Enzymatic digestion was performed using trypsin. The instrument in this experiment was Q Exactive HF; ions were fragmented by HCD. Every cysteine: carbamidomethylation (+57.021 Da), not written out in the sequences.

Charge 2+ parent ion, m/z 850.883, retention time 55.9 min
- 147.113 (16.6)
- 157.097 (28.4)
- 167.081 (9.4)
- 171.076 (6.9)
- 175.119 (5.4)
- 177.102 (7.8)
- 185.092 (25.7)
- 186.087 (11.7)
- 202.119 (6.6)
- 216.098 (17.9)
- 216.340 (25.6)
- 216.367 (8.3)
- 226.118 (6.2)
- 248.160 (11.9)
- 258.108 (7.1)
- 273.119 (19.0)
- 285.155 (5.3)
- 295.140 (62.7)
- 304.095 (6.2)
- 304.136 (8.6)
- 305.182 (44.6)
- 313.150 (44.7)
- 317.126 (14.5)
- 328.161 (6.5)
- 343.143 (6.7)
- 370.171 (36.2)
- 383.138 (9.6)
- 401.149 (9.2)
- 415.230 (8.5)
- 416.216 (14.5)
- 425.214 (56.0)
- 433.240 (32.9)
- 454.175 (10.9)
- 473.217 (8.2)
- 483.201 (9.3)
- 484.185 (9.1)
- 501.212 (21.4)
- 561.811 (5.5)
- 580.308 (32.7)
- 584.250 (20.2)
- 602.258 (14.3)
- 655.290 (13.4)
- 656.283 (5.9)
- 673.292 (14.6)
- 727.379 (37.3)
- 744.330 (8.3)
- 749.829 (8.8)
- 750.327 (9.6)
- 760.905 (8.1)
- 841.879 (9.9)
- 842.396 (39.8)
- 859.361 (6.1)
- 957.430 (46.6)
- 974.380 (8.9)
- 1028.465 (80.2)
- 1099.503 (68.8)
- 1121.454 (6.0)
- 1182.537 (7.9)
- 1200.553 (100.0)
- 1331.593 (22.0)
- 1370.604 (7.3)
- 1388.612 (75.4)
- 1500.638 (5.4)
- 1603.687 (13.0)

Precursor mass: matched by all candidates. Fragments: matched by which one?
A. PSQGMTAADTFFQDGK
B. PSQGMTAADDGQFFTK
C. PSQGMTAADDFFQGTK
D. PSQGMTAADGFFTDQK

C, peptide PSQGMTAADDFFQGTK. Totals of matched b and y ions: 17 for A, 20 for B, 23 for C and 17 for D.

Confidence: 99%
Fragment matches:
m/z 147.113: y1
m/z 248.160: y2
m/z 305.182: y3
m/z 433.240: y4
m/z 580.308: y5
m/z 727.379: y6
m/z 842.396: y7
m/z 957.430: y8
m/z 1028.465: y9
m/z 1099.503: y10
m/z 1200.553: y11
m/z 1331.593: y12
m/z 1388.612: y13
m/z 185.092: b2
m/z 313.150: b3
m/z 370.171: b4
m/z 501.212: b5
m/z 602.258: b6
m/z 673.292: b7
m/z 744.330: b8
m/z 859.361: b9
m/z 974.380: b10
m/z 1121.454: b11
m/z 415.230: y4-H2O
m/z 416.216: y4-NH3
m/z 1182.537: y11-H2O
m/z 1370.604: y13-H2O
m/z 749.829: y14-H2O²⁺
m/z 750.327: y14-NH3²⁺
m/z 167.081: b2-H2O
m/z 295.140: b3-H2O
m/z 483.201: b5-H2O
m/z 484.185: b5-NH3
m/z 584.250: b6-H2O
m/z 655.290: b7-H2O
m/z 157.097: a2
m/z 285.155: a3
m/z 473.217: a5
m/z 841.879: prec-H2O²⁺
m/z 186.087: int(QG)
m/z 216.098: int(SQ)
m/z 258.108: int(AAD)
m/z 273.119: int(SQG)
m/z 317.126: int(QGM)